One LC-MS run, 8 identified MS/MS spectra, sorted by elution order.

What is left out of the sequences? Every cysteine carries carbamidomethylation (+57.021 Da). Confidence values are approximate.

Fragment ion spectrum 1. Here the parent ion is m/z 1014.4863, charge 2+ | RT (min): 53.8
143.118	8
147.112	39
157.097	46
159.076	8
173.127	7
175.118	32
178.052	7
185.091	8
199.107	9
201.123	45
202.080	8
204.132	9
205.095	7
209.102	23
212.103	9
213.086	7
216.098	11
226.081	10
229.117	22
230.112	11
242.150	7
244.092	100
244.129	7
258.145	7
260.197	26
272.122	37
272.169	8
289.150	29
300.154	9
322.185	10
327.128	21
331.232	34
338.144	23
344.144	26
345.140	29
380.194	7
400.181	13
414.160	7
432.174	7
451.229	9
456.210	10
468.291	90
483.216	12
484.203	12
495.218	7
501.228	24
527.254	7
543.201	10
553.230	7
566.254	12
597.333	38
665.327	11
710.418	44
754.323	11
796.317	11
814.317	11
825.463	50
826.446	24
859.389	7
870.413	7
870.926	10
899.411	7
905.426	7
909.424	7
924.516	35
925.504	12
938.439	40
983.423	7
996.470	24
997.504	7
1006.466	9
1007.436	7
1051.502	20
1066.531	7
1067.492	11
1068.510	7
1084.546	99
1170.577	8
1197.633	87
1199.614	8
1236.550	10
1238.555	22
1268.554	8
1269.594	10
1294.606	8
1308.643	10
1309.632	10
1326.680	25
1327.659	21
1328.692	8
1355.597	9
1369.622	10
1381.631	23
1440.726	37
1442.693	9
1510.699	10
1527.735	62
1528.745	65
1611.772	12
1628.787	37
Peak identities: y_1 +K (147.112) | y_2 +I (260.197) | y_3 +A (331.232) | y_4 +H (468.291) | y_5 +E (597.333) | y_6 +L (710.418) | y_8 +VD (924.516) | y_9 +C (1084.546) | y_10 +L (1197.633) | y_11 +E (1326.680) | y_12 +N (1440.726) | y_13 +S (1527.735) | y_14 +T (1628.787) | b_2 +GV (157.097) | b_3 +D (272.122) | b_4 +Q (400.181) | b_5 +T (501.228) | y_9-H2O (1066.531) | y_11-H2O (1308.643) | y_11-NH3 (1309.632) | y_13-NH3 (1510.699) | y_14-NH3 (1611.772) | y_15-NH3^2 (870.413) | b_5-H2O (483.216) | b_5-NH3 (484.203) | b_8-NH3 (814.317) | a_3 (244.129) | int DL-CO (201.123) | int SN (202.080) | int HA (209.102) | int QT-H2O (212.103) | int DQ-CO (216.098) | int DL (229.117) | int QT (230.112) | int DQ (244.092) | int HAI (322.185) | int DQT-H2O (327.128) | int EHA (338.144) | int DQT (345.140) | int LEH (380.194) | int DQTS (432.174) | int LEHA (451.229) | int DLEH (495.218) | y_13 isotope (1528.745)
Candidates, best first:
1. GVDQTSNELCVDLEHAIK 99%

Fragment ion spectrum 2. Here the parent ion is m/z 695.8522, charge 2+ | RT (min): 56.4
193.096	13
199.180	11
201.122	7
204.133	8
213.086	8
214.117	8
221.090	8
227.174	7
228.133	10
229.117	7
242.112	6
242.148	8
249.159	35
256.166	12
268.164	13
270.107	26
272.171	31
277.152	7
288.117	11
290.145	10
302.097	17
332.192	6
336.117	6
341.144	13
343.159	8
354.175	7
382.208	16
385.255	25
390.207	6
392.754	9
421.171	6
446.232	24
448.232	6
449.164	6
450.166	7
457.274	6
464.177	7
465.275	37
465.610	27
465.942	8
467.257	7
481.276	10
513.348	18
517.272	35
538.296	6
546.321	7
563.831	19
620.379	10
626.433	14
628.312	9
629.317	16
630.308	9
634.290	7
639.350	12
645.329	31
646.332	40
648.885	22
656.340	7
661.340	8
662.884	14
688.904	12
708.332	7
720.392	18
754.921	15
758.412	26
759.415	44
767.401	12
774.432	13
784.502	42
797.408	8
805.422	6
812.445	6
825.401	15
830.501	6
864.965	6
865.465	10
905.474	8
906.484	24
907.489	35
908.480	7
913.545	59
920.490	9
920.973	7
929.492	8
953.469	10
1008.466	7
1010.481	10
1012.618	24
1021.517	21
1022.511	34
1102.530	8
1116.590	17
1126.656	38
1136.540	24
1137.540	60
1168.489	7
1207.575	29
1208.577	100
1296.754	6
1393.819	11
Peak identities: y_2 +DR (290.145) | y_4 +GV (446.232) | y_5 +A (517.272) | y_6 +Q (645.329) | y_7 +L (758.412) | y_8 +F (905.474) | b_3 +ALA (256.166)
Candidates, best first:
1. ALADDFLQAGVDR 90%

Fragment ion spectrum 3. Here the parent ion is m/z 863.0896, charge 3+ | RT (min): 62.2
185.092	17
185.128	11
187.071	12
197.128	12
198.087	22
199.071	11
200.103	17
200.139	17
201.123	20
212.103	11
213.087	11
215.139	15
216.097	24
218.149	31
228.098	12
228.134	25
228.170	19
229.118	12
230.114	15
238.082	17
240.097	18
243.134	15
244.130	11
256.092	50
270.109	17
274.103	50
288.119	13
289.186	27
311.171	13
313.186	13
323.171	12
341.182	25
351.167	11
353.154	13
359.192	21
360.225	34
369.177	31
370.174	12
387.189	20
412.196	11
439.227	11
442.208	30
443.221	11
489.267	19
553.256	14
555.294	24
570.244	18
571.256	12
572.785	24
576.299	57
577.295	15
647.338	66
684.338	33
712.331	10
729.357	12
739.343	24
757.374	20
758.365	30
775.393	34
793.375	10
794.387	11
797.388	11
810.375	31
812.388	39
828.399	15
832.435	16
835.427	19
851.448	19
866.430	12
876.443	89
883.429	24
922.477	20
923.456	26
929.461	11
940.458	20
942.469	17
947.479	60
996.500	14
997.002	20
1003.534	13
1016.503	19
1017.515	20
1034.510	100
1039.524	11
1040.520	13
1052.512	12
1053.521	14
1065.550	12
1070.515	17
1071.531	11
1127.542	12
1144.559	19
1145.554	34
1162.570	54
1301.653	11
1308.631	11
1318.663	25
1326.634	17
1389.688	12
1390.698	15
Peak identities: y_2 +AK (218.149) | y_3 +A (289.186) | y_4 +A (360.225) | y_5 +E (489.267) | y_6 +S (576.299) | y_7 +A (647.338) | y_8 +Q (775.393) | y_9 +T (876.443) | y_10 +A (947.479) | y_11 +S (1034.510) | y_12 +Q (1162.570) | y_14 +GV (1318.663) | y_15 +A (1389.688) | y_21^2 (1052.512) | b_2 +EG (187.071) | b_3 +S (274.103) | b_4 +L (387.189) | b_10 (1070.515) | b_13 +QAG (1326.634) | y_2-H2O (200.139) | y_2-NH3 (201.123) | y_8-NH3 (758.365) | y_10-H2O (929.461) | y_11-H2O (1016.503) | y_12-H2O (1144.559) | y_12-NH3 (1145.554) | y_12-H2O^2 (572.785) | b_3-H2O (256.092) | b_4-H2O (369.177) | b_6-H2O (553.256) | b_7-H2O (739.343) | b_8-H2O (810.375) | b_9-H2O (923.456) | b_13-H2O (1308.631) | a_4 (359.192) | int PS (185.092) | int AL (185.128) | int QS-H2O (198.087) | int QA (200.103) | int TQ-H2O (212.103) | int LE-CO (215.139) | int QS (216.097) | int VQ (228.134) | int TQ (230.114) | int LE (243.134) | int ASE-H2O (270.109) | int ASE (288.119) | int PSWA (442.208) | int PSWAL (555.294) | int PSWALE (684.338) | y_11-H2O isotope (1017.515) | y_15 isotope (1390.698)
Candidates, best first:
1. EGSLPSWALEQAGVQSATQASEAAAK 99%

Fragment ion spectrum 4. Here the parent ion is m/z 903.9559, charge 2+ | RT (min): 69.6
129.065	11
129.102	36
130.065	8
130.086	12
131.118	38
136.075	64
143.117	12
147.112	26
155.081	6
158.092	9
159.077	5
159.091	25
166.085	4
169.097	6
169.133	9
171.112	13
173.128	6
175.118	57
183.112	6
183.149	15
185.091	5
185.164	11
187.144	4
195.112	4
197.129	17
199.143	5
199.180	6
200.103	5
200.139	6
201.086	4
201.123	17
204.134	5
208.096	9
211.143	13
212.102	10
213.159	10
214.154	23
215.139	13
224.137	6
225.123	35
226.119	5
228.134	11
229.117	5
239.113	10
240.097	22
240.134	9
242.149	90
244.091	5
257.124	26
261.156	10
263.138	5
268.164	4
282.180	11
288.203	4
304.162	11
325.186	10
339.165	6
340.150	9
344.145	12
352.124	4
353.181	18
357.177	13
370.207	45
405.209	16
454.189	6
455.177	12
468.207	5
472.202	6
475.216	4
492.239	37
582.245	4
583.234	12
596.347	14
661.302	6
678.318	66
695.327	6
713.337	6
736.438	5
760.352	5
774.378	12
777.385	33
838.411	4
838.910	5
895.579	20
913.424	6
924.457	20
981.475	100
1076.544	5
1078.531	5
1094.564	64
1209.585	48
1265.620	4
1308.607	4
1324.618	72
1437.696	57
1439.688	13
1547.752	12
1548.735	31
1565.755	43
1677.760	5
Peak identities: y_1 +R (175.118) | y_2 +E (304.162) | y_3 +T (405.209) | y_4 +S (492.239) | y_5 +W (678.318) | y_6 +V (777.385) | y_7 +F (924.457) | y_8 +G (981.475) | y_9 +L (1094.564) | y_10 +D (1209.585) | y_11 +D (1324.618) | y_12 +L (1437.696) | y_13 +Q (1565.755) | b_2 +IQ (242.149) | b_3 +Q (370.207) | b_6 +LDD (713.337) | y_1-NH3 (158.092) | y_4-NH3 (475.216) | y_6-NH3 (760.352) | y_9-H2O (1076.544) | y_13-H2O (1547.752) | y_13-NH3 (1548.735) | y_13-H2O^2 (774.378) | y_14-H2O^2 (838.411) | b_2-H2O (224.137) | b_2-NH3 (225.123) | b_3-NH3 (353.181) | b_6-H2O (695.327) | a_2 (214.154) | int LG-CO (143.117) | int LG (171.112) | int LD-CO (201.123) | int LD (229.117) | int QQ (257.124) | int LDD (344.145) | int QLD (357.177) | int QLDD (472.202) | Imm-W (159.091) | y_14-H2O^2 isotope (838.910)
Candidates, best first:
1. IQQLDDLGFVWSTER 99%

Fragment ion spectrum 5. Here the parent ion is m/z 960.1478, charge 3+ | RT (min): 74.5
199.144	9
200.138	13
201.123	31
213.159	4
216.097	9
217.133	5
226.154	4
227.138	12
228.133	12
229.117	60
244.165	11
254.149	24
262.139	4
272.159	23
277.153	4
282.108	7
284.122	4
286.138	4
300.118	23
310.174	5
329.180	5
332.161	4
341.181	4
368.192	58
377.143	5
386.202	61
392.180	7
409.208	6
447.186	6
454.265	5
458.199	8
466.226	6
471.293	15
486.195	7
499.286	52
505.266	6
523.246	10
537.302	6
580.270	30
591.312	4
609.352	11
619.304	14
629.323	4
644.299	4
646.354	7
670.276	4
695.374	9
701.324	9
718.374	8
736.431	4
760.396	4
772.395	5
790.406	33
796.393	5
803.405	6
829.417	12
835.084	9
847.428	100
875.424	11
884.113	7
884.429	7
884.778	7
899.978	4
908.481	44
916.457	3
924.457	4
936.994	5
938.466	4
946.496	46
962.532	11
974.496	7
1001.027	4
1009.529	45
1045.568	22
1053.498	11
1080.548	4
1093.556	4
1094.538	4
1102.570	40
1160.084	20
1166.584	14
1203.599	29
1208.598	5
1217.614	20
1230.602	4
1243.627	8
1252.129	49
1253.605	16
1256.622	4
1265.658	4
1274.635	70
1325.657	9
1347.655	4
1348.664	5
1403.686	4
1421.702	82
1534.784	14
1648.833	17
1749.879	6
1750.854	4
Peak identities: y_6 (736.431) | y_8 +PE (962.532) | y_10^2 +RV (609.352) | y_12^2 +GD (695.374) | y_14^2 +SE (803.405) | y_16^2 +PL (908.481) | y_18^2 +TT (1009.529) | y_19^2 +W (1102.570) | y_20^2 +D (1160.084) | y_21^2 +S (1203.599) | y_22^2 +P (1252.129) | y_22^3 (835.084) | y_23^2 +F (1325.657) | y_23^3 (884.113) | b_2 +VE (229.117) | y_19-H2O^2 (1093.556) | a_2 (201.123) | int PSD-H2O (282.108) | int PSD (300.118) | int FPS (332.161) | int FPSD (447.186) | int EGDR (458.199) | int PSDW (486.195)
Candidates, best first:
1. VEFPSDWTTPLSEGDRVPEVTFLTR 99%

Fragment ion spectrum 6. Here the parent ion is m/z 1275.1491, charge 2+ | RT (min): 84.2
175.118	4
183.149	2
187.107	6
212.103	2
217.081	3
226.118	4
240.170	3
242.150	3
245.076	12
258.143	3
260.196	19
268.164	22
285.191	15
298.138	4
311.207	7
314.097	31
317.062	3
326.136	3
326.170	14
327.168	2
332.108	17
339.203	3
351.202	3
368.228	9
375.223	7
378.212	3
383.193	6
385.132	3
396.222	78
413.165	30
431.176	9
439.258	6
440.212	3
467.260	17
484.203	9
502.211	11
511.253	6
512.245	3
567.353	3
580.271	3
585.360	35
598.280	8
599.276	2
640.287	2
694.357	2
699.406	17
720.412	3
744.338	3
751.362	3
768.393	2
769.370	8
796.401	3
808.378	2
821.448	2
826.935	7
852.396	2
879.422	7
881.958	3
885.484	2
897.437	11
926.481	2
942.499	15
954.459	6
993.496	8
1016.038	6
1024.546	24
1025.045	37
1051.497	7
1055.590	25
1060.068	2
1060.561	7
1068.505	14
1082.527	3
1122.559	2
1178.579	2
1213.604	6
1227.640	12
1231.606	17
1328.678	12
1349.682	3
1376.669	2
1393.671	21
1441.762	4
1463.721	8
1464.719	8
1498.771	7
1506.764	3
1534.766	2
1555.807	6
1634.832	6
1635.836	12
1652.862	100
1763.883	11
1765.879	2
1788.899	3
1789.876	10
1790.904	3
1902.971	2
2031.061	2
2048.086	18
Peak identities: y_2 +IK (260.196) | y_3 +D (375.223) | y_5 +PL (585.360) | y_6 +N (699.406) | y_7 +W (885.484) | y_8 +G (942.499) | y_9 +L (1055.590) | y_11 +GD (1227.640) | y_12 +T (1328.678) | y_13 +L (1441.762) | y_14 +G (1498.771) | y_15 +G (1555.807) | y_16 +P (1652.862) | y_16^2 (826.935) | y_20 (2048.086) | y_20^2 (1024.546) | y_21^2 +A (1060.068) | b_2 +DE (245.076) | b_3 +S (332.108) | b_4 +V (431.176) | b_5 +A (502.211) | b_6 +P (599.276) | b_8 +GL (769.370) | b_9 +Q (897.437) | b_11 +PG (1051.497) | y_5-H2O (567.353) | y_16-H2O (1634.832) | y_16-NH3 (1635.836) | y_17-NH3 (1763.883) | y_17-H2O^2 (881.958) | y_20-NH3 (2031.061) | y_20-NH3^2 (1016.038) | b_3-H2O (314.097) | b_4-H2O (413.165) | b_5-H2O (484.203) | b_8-H2O (751.362) | b_9-H2O (879.422) | a_2 (217.081) | int SV (187.107) | int NP (212.103) | int QP (226.118) | int LQ (242.150) | int SVA (258.143) | int VAP (268.164) | int PLD (326.170) | int LQP (339.203) | int PGLQ (396.222) | int NPLD (440.212) | y_20^2 isotope (1025.045)
Candidates, best first:
1. DESVAPGLQPGGLTGDLGWNPLDIK 99%

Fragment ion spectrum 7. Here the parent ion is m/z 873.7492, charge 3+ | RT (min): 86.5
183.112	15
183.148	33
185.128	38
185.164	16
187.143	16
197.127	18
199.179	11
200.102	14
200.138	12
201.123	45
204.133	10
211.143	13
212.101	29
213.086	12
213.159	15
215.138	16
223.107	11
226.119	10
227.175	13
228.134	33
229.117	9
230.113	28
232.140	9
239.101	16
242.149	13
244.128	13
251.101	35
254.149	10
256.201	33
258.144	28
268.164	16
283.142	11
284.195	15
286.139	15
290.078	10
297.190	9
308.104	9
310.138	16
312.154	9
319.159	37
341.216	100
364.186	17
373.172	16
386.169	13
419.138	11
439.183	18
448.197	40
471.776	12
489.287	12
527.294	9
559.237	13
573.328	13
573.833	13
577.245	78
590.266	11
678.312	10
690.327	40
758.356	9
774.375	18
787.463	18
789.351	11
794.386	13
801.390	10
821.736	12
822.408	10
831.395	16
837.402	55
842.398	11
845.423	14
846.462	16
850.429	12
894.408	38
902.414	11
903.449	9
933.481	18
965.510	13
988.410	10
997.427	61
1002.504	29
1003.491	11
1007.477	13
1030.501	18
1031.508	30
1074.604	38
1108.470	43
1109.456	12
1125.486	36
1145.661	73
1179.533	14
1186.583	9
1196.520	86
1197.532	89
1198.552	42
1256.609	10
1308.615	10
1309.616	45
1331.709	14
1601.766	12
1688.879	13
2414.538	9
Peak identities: y_3 +GDK (319.159) | y_4 +E (448.197) | y_5 +E (577.245) | y_6 +I (690.327) | y_7 +F (837.402) | y_8 +C (997.427) | y_9 +Q (1125.486) | y_10 +A (1196.520) | y_11 +L (1309.616) | b_2 +AL (185.128) | b_7 (678.312) | b_12 (1197.532) | y_2-H2O (244.128) | y_5-H2O (559.237) | y_9-NH3 (1108.470) | y_14-NH3^2 (789.351) | b_3-H2O (268.164) | b_9-H2O (894.408) | b_10-H2O (1007.477) | b_12-H2O (1179.533) | int SLG (258.144) | int LGD (286.139) | int SLGD (373.172)
Candidates, best first:
1. ALTSM(ox)TGFSLGDILAQCFIEEGDK 99%

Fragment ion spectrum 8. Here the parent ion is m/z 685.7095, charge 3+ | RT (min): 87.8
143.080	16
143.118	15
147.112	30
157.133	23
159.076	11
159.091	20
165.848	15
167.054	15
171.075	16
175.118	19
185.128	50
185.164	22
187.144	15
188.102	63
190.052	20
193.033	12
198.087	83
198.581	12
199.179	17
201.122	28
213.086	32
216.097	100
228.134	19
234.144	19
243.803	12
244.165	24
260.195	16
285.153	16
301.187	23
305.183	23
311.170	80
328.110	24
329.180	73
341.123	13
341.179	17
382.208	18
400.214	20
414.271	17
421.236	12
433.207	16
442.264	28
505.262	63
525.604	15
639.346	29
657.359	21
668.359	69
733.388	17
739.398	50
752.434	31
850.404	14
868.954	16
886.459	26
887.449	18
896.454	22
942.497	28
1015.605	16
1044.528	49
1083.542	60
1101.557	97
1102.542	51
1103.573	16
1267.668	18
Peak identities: y_1 +K (147.112) | y_2 +S (234.144) | y_3 +A (305.183) | y_6 +YSL (668.359) | y_7 +A (739.398) | y_8 +F (886.459) | y_10 +GT (1044.528) | y_11 +G (1101.557) | b_2 +NT (216.097) | b_3 +I (329.180) | b_4 +I (442.264) | b_7 +GSA (657.359) | y_4-NH3^2 (201.122) | y_11-H2O (1083.542) | y_13-H2O (1267.668) | b_2-H2O (198.087) | b_3-H2O (311.170) | b_7-H2O (639.346) | b_8-H2O (752.434) | a_2 (188.102) | a_3 (301.187) | a_4 (414.271) | int AI-CO (157.133) | int SA (159.076) | int AI (185.128) | int IGG (228.134)
Candidates, best first:
1. NTIIGSAIAIGGTFAYSLASK 99%

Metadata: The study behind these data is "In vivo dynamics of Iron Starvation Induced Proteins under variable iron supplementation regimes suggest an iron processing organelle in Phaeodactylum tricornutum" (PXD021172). This one is from Phaeodactylum tricornutum. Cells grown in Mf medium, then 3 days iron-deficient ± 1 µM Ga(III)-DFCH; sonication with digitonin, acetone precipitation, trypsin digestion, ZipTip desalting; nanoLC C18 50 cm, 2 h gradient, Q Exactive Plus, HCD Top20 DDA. The digest was prepared with trypsin. What were the spectra measured on? Q Exactive Plus.